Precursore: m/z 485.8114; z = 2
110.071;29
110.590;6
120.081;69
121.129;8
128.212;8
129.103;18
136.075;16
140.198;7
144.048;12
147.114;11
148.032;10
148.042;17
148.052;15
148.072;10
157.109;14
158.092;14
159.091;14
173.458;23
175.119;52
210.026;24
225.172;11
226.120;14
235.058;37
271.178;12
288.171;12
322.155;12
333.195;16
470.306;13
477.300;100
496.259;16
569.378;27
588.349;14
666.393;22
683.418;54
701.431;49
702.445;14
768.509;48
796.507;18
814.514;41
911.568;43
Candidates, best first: {"RLLSVNIR": 0.99}
Formula: C42H79N15O11; Error: -0.1 ppm; Backbone bonds with an ion: 7 of 7; Source protein: Bifunctional glutamate/proline--tRNA ligase (EPRS1, P07814); Location: 1333-1340; Organism: Homo sapiens; Residues the ladder does not order: none
Matched peaks:
| m/z | ion |
|---|---|
| 175.119 | y1 |
| 588.349 | y5 |
| 701.431 | y6 |
| 814.514 | y7 |
| 470.306 | b4 |
| 569.378 | b5 |
| 683.418 | b6 |
| 796.507 | b7 |
| 157.109 | y1-H2O |
| 158.092 | y1-NH3 |
| 271.178 | y2-NH3 |
| 666.393 | b6-NH3 |
| 768.509 | a7 |
| 477.300 | precursor-NH3^2 |

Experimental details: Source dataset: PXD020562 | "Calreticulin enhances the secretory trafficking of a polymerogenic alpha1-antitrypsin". Biological source: Homo sapiens. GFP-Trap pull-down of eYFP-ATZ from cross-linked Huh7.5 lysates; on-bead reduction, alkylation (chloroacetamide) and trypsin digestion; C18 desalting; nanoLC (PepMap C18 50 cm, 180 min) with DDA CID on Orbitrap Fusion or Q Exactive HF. Recorded for this sample: strain: Huh7.5; material: hepatoma cells; treatment: transfected with eYFP-ATZ; extract: GFP-Trap pull-down of eYFP-ATZ. The protease here was trypsin. MS/MS fragmentation: HCD.